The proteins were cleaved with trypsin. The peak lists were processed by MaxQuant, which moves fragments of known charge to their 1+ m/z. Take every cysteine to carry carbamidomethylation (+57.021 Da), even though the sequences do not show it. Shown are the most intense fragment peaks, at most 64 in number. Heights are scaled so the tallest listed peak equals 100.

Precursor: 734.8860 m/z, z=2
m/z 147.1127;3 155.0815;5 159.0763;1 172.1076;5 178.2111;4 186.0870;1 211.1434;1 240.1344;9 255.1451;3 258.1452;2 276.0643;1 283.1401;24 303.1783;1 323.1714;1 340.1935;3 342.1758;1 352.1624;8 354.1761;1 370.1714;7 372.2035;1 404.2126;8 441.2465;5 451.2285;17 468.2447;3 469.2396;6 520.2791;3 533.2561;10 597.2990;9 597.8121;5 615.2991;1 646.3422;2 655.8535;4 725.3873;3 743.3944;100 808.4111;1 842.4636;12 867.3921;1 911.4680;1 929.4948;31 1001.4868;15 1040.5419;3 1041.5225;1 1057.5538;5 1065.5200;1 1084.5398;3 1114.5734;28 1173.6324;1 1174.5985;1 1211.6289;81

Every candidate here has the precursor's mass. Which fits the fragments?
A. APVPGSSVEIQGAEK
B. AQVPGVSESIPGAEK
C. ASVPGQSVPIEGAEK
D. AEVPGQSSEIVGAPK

ASVPGQSVPIEGAEK, option C. Matched b and y ions by option: 2 for A, 2 for B, 14 for C and 1 for D.

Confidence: 99%
Fragment matches: 147.1127 y1; 404.2126 y4; 533.2561 y5; 646.3422 y6; 743.3944 y7; 372.2035 y7++; 842.4636 y8; 929.4948 y9; 1057.5538 y10; 1114.5734 y11; 1211.6289 y12; 655.8535 y13++; 159.0763 b2; 258.1452 b3; 725.3873 y7-H2O; 520.2791 y10-H2O++; 240.1344 b3-H2O; 155.0815 int. PG; 186.0870 int. GQ; 211.1434 int. PI; 283.1401 int. PGQ; 370.1714 int. PGQS; 468.2447 int. PIEGA; 469.2396 int. PGQSV